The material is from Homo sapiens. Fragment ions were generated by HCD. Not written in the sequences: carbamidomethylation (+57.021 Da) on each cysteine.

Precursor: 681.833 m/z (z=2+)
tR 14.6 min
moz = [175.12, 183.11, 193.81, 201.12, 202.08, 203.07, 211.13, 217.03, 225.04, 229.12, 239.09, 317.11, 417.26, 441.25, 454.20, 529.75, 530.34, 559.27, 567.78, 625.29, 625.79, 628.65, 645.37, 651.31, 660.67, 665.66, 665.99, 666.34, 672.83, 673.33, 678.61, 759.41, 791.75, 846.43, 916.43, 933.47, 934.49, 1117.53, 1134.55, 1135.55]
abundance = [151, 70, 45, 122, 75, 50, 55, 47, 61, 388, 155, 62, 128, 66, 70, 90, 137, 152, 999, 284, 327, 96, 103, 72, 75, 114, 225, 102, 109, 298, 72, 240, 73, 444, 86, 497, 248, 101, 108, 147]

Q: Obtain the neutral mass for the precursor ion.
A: 1361.651 Da, i.e. (m/z − 1.00728) × 2.

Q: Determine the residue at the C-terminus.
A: Arginine (R)

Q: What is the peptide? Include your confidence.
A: LDSNSSNDINKR 99%

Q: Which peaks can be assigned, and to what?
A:
175.12 y1
417.26 y3
530.34 y4
645.37 y5
759.41 y6
933.47 y8
1134.55 y10
567.78 y10^2
625.29 y11^2
229.12 b2
1117.53 y10-NH3
559.27 y10-NH3^2
201.12 a2
672.83 precursor-H2O^2
673.33 precursor-NH3^2
202.08 int SN
203.07 int DS
317.11 int DSN
625.79 y11^2 13C
1135.55 y10 13C